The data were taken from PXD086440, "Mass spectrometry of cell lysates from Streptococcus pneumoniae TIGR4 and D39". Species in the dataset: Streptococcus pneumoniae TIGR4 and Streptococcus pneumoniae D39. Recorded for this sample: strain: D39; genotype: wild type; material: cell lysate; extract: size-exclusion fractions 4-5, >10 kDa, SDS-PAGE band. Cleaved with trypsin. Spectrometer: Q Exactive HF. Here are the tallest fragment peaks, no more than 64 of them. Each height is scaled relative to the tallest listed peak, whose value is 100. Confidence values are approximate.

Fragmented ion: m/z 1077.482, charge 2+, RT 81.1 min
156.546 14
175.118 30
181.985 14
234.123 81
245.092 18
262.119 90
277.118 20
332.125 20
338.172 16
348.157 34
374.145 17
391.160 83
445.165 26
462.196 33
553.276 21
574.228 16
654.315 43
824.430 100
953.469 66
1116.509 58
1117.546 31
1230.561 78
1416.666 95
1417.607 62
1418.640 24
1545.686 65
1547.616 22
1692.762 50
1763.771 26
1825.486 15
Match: NFEAFEWNYEGLTGSAYR (confident)
PTMs: none
Molecular formula: C99H132N24O31
Share of listed intensity explained: 76%
Bond coverage: 11 of 17
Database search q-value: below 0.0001
Source protein: Pyruvate oxidase (spxB, Q54970)
Protein positions: 241-258
Order not fixed by the main ion series: N1-F2, N8-Y9, G11-L12, G14-Y17
Fragment matches:
175.118 → y1
234.123 → a2
245.092 → b2-NH3
262.119 → b2
277.118 → int. FE
348.157 → int. FEA
391.160 → b3
445.165 → b4-NH3
462.196 → b4
553.276 → y5
654.315 → y6
824.430 → y8
953.469 → y9
1230.561 → y11
1416.666 → y12
1545.686 → y13
1692.762 → y14
1763.771 → y15